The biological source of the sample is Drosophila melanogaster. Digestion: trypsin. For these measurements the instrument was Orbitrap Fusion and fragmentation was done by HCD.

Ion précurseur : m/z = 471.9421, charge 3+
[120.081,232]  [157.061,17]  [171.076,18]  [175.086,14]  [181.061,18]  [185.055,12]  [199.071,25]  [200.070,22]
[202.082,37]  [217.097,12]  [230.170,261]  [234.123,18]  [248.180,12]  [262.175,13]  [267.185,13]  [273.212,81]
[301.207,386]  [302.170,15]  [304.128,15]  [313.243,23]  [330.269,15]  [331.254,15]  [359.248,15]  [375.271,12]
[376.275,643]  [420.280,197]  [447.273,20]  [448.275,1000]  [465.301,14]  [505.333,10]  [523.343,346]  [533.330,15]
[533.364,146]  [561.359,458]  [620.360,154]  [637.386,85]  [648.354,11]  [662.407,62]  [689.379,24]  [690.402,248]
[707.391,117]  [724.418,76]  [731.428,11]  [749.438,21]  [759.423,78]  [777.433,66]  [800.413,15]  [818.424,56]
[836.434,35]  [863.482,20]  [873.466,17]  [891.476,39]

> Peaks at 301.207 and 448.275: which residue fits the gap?
The observed gap, 147.068, agrees with the residue mass of phenylalanine (F), 147.068.

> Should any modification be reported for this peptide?
Yes. Modification list: a TMT 6/10/11-plex tag on the N-terminus and a TMT 6/10/11-plex tag on K8.

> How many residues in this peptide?
Its length is 8 residues.

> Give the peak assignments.
y1 = 376.275, y2 = 523.343, y2^2 = 262.175, y3 = 637.386, y4 = 724.418, b1 = 301.207, b2 = 448.275, b3 = 561.359, b4 = 690.402, b5 = 777.433, b6 = 891.476, y1-17 = 359.248, y2-18 = 505.333, y3-17 = 620.360, y4-17 = 707.391, y5-17 = 836.434, b5-18 = 759.423, b6-18 = 873.466, a1 = 273.212, a2 = 420.280, a3 = 533.364, a4 = 662.407, a5 = 749.438, a6 = 863.482, internal SN = 202.082, immonium F = 120.081, whole tag = 230.170

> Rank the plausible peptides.
[TMT6plex]-AFIESNFK[TMT6plex]
Assignment confidence: 99%

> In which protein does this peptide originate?
GH15296p (Scp1, Q8MSI2), residues 104 to 111.

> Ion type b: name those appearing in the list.
b1, b2, b3, b4, b5 and b6.

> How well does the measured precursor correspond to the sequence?
Theoretical m/z = 471.9429, thus error = -1.7 ppm.